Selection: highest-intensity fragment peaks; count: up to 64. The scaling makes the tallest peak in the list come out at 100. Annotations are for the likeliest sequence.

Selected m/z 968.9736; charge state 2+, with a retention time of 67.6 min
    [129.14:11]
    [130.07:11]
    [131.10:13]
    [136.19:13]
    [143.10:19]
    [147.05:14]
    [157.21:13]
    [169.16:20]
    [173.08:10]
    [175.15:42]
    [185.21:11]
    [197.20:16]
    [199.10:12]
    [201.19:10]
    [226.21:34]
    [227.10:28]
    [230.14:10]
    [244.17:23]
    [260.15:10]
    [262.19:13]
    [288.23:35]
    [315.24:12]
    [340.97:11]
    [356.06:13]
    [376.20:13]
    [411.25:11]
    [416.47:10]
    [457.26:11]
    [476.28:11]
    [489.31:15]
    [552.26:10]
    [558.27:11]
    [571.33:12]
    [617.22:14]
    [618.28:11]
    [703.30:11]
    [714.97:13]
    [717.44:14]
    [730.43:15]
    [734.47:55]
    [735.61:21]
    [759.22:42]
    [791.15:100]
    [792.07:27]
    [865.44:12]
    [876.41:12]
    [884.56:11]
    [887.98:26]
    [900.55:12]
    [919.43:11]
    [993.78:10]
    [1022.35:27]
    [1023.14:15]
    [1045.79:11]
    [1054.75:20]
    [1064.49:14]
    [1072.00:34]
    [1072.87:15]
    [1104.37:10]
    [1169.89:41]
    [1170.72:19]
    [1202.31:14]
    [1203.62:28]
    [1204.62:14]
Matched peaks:
136.19,imm Y
143.10,b2
157.21,y1-H2O
175.15,y1
288.23,y2
476.28,a5
571.33,y5
717.44,y12++ or y6-NH3
734.47,y6
735.61,y6 M+1
791.15,y13++
1203.62,b11
1204.62,b11 M+1
Best hit: AAVDFALERDDYGPELR - highly likely, 90%
PTMs: none
Calculated mass: 1935.9327 Da
Cleavages seen: 6 of 16
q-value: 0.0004
Organism: Mycolicibacterium smegmatis
Observed mass: 1935.933 Da
Order not shown by the fragments: V3-D4, F5-D11, G13-E15

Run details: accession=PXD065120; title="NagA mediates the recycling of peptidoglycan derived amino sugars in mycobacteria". Sample species: Mycolicibacterium smegmatis. Experimental condition: material: whole cells; medium: Middlebrook 7H9; time: mid-exponential phase (OD600 0.8); genotype: wild type. Protease for the digest: trypsin. What were the spectra measured on? Orbitrap Fusion. Expect fragment mass errors of up to 0.5 m/z.